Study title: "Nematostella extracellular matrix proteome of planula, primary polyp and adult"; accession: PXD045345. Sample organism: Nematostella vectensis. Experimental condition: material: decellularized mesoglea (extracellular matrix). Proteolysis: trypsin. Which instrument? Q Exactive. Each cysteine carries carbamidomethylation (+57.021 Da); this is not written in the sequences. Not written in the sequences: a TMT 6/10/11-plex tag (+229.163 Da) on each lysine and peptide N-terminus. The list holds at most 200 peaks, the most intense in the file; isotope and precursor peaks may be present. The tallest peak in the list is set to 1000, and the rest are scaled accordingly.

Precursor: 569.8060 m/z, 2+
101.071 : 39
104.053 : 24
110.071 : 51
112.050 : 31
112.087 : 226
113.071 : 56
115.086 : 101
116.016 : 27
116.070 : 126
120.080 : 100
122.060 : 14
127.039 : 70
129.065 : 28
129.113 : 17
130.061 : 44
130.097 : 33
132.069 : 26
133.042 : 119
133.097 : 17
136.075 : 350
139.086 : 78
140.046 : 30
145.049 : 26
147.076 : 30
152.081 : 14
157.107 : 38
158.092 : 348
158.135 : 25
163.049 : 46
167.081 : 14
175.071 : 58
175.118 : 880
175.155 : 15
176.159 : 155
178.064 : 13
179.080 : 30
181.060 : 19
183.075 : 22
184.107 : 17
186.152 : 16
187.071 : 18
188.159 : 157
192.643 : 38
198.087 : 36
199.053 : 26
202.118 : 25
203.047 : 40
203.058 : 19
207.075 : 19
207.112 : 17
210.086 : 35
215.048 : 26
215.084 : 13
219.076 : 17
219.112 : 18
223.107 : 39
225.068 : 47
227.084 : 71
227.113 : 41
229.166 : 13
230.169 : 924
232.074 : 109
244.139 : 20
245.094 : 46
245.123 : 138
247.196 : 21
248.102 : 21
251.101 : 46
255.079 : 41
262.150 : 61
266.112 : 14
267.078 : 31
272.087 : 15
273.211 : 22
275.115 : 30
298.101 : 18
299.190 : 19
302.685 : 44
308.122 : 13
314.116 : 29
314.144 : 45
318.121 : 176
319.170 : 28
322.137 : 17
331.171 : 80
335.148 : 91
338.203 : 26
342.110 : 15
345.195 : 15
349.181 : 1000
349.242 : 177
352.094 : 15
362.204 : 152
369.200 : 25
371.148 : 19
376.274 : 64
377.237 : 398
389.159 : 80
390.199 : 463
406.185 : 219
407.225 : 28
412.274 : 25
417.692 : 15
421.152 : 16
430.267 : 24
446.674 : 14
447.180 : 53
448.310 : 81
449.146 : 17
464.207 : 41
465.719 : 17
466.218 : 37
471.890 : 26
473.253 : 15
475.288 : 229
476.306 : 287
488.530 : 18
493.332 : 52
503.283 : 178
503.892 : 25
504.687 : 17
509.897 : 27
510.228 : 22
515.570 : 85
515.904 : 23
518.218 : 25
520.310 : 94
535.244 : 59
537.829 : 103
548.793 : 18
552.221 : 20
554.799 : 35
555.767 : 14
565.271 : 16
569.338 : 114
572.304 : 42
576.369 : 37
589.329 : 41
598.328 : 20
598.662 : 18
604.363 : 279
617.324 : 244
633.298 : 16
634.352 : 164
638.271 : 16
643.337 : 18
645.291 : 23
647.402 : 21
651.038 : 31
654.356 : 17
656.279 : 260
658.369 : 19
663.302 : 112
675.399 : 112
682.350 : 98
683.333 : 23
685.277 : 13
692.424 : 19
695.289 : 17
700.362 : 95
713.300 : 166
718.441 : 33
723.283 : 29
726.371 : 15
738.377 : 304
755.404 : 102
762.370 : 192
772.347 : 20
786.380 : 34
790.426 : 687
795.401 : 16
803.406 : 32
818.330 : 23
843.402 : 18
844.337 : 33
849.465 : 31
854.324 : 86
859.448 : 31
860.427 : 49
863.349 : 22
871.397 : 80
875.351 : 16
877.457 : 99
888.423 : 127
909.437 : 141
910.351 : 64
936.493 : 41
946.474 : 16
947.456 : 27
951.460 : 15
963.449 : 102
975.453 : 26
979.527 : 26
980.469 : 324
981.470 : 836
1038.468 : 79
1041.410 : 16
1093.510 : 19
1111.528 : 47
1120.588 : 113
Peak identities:
mz,ion
175.118,y1
262.150,y2
349.181,y3
464.207,y4
535.244,y5
663.302,y6
762.370,y7
377.237,b1
476.306,b2
604.363,b3
675.399,b4
790.426,b5
877.457,b6
157.107,y1-H2O
158.092,y1-NH3
244.139,y2-H2O
245.123,y2-NH3
331.171,y3-H2O
447.180,y4-NH3
518.218,y5-NH3
645.291,y6-H2O
658.369,b4-NH3
859.448,b6-H2O
860.427,b6-NH3
946.474,b7-H2O
947.456,b7-NH3
349.242,a1
448.310,a2
576.369,a3
647.402,a4
849.465,a6
101.071,Imm-Q
112.087,Imm-R-NH3
120.080,Imm-F
129.113,Imm-R
230.169,cleaved tag
ID: FVQADSSR - very strong, 99%
Modified residues: only the fixed ones
Formula: C46[13C]4H80N13[15N]O16
Calculated monoisotopic mass: 1137.5981 Da
Explained intensity: 40%
Protein: Cytosolic purine 5'-nucleotidase (NEMVEDRAFT_v1g179376, A7RLG5)
Protein positions: 133-140
Species: Nematostella vectensis
Precursor neutral mass: 1137.597 Da
Residues the ladder does not order: none